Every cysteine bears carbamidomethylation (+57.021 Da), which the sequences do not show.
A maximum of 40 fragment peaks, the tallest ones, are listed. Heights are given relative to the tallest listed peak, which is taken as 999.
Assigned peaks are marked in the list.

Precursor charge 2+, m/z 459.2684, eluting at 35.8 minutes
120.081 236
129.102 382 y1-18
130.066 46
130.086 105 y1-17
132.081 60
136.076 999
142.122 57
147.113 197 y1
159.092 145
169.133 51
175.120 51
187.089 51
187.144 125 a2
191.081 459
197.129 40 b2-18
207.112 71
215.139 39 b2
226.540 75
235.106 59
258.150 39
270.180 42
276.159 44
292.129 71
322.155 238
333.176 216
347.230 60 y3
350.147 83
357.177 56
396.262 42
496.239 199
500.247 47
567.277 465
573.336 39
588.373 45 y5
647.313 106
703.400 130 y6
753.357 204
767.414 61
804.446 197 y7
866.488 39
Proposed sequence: ITDLQLSK
Assignment confidence: 95%
Alternative assignments: n/a
Modifications: none | Formula: C40H72N10O14 | Explained intensity: 23% | Cleavages seen: 5 of 7 | From protein: Uncharacterized protein (Ferpe_1790, H9UEA0) | Organism: Fervidobacterium pennivorans | Residues the ladder does not order: L4-Q5, L6-S7
Apparently also in the isolation window: YWAYGEK/2 at m/z 458.71, with 333.176: y3 | 496.239: y4 | 567.277: y5 | 753.357: y6

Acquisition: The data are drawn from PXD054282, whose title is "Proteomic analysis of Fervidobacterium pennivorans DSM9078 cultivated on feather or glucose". In terms of species, the sample is from Fervidobacterium pennivorans DSM 9078. The enzyme used for digestion was trypsin. The instrument was Orbitrap Exploris 480.